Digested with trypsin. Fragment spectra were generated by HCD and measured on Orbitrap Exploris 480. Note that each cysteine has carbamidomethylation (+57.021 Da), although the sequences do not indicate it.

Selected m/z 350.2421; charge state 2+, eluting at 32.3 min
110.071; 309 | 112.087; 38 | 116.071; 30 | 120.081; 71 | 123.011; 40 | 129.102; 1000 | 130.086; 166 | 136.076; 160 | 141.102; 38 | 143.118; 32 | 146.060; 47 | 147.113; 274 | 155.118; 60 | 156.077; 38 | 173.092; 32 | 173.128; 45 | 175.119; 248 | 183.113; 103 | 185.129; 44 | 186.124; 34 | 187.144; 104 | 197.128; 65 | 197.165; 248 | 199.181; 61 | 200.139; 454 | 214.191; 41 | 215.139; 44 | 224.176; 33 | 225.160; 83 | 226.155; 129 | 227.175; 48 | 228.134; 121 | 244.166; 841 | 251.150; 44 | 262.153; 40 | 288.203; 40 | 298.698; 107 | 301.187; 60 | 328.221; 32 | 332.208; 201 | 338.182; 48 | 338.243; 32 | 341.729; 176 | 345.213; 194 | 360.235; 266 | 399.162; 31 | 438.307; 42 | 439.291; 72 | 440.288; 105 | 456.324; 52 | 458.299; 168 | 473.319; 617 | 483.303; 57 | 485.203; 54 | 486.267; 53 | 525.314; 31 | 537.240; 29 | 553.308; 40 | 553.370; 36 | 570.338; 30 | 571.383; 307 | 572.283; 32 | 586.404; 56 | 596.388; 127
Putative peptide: LGGLVLK (confidence 65%)
Peak annotations:
110.071; 309 <?> | 112.087; 38 <?> | 116.071; 30 <?> | 120.081; 71 <?> | 123.011; 40 <?> | 129.102; 1000 <y1-H2O> | 130.086; 166 <y1-NH3> | 136.076; 160 <?> | 141.102; 38 <?> | 143.118; 32 <a2> | 146.060; 47 <?> | 147.113; 274 <y1> | 155.118; 60 <?> | 156.077; 38 <?> | 173.092; 32 <?> | 173.128; 45 <?> | 175.119; 248 <?> | 183.113; 103 <?> | 185.129; 44 <?> | 186.124; 34 <?> | 187.144; 104 <?> | 197.128; 65 <?> | 197.165; 248 <?> | 199.181; 61 <?> | 200.139; 454 <a3> | 214.191; 41 <?> | 215.139; 44 <?> | 224.176; 33 <?> | 225.160; 83 <?> | 226.155; 129 <?> | 227.175; 48 <?> | 228.134; 121 <b3> | 244.166; 841 <?> | 251.150; 44 <?> | 262.153; 40 <?> | 288.203; 40 <?> | 298.698; 107 <?> | 301.187; 60 <?> | 328.221; 32 <?> | 332.208; 201 <?> | 338.182; 48 <?> | 338.243; 32 <?> | 341.729; 176 <parent-NH3 2+> | 345.213; 194 <?> | 360.235; 266 <?> | 399.162; 31 <?> | 438.307; 42 <?> | 439.291; 72 <?> | 440.288; 105 <b5> | 456.324; 52 <?> | 458.299; 168 <?> | 473.319; 617 <?> | 483.303; 57 <?> | 485.203; 54 <?> | 486.267; 53 <?> | 525.314; 31 <?> | 537.240; 29 <?> | 553.308; 40 <?> | 553.370; 36 <b6> | 570.338; 30 <?> | 571.383; 307 <?> | 572.283; 32 <?> | 586.404; 56 <?> | 596.388; 127 <?>